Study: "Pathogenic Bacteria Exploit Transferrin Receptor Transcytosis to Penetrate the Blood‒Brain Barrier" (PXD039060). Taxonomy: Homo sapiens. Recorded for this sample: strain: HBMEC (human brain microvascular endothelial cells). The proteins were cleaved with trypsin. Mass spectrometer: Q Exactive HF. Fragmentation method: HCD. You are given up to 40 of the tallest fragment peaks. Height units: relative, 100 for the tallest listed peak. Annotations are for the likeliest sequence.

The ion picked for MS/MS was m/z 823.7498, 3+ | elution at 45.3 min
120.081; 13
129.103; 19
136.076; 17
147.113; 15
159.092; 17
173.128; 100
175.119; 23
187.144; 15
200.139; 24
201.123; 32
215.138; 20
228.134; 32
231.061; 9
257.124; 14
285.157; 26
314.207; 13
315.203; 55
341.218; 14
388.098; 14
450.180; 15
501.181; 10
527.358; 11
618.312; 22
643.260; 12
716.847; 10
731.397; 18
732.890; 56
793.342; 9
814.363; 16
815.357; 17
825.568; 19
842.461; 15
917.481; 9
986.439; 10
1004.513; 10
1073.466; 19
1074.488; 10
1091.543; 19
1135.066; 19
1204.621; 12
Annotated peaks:
147.113,y1+
315.203,y3+
618.312,y6+
731.397,y7+
917.481,y8+
1004.513,y9+
1091.543,y10+
1204.621,y11+
1135.066,y21++
201.123,b2+
129.103,y1-H2O+
200.139,y2-H2O+
173.128,a2+
285.157,ANV internal
159.092,Imm-W
Proposed sequence: SISNQANVHQSVISSWLSTDPAK [high]
Mods: none; Formula: C106H169N31O37; Calculated mass: 2468.2296 Da; Error: -0.8 ppm; Backbone bonds with an ion: 9 of 22; Protein: Nucleoporin Nup43 (NUP43, Q8NFH3); Residues: 315-337; Observed mass: 2468.228 Da; Peptide ends: one end was not made by the enzyme; Order not fixed by the main ion series: S1-I2, S3-V12, S18-D20, P21-A22